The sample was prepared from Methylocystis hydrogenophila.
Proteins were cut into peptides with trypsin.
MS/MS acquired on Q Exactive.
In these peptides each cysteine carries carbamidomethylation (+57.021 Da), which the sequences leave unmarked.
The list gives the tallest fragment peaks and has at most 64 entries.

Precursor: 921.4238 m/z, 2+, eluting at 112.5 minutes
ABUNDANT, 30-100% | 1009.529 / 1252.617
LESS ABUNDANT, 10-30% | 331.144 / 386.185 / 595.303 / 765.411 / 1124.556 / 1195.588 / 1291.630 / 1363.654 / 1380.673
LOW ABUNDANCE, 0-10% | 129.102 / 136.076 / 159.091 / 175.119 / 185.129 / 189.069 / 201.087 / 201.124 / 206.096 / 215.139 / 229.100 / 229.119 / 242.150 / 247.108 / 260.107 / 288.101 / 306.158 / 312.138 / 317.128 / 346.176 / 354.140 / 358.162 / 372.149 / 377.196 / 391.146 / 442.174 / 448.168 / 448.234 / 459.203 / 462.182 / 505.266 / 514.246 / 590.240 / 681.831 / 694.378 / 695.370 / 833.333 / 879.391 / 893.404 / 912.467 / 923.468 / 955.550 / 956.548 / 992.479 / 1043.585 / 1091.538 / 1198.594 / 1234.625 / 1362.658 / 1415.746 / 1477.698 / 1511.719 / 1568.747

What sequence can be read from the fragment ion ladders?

The neutral mass of the precursor (m/z 921.4238, 2+) is 1840.833 Da.

Beginning at water plus a proton (19.018), read the y ions from the C-terminus:
y1 175.119: +156.101 = R
y2 306.158: +131.039 = M
y3 377.196: +71.038 = A
y4 448.234: +71.038 = A
y5 595.303: +147.069 = F
y6 694.378: +99.075 = V
y7 765.411: +71.033 = A
y8 912.467: +147.056 = F
y9 1009.529: +97.062 = P
y10 1124.556: +115.027 = D
y11 1195.588: +71.032 = A
y12 1252.617: +57.029 = G
y13 1380.673: +128.056 = Q
y14 1511.719: +131.046 = M
y15 1568.747: +57.028 = G
Whole peptide (MH+) minus the last y ion: 273.09 = a gap, perhaps S + W

Starting from a proton (1.007), the b series reads from the N-terminus:
b(n) 331.144: +330.137 = residues not identified by this step
b(n) 462.182: +131.038 = M
b(n) 590.240: +128.058 = Q
b(n) 833.333: +243.093 = a gap, perhaps D + Q, or E + N, or G + W

Putting the steps together: {273.09}GMQGADPFAVFAAMR. This is not a full sequence.

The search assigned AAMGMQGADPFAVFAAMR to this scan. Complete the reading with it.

273.09 Da is AAM, whose residues add up to 273.115.
Its calculated mass is 1840.842 Da, and the precursor gives 1840.833.

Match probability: 0.99
Ion assignments:
  1009.529 y9
  1252.617 y12
  1124.556 y10
  595.303 y5
  1380.673 y13
  1195.588 y11
  331.144 b4
  1363.654 y13-NH3
  765.411 y7
  694.378 y6
  260.107 int MQ
  175.119 y1
  1568.747 y15
  448.234 y4
  462.182 b5
  189.069 int MG
  372.149 int QGAD
  377.196 y3
  317.128 int GMQ
  448.168 int MGMQ
  306.158 y2
  1511.719 y14
  912.467 y8
  590.240 b6
  833.333 b9
  1362.658 y13-H2O
  1234.625 y12-H2O
  681.831 y13-H2O²⁺
  391.146 int AMGM
  505.266 y9²⁺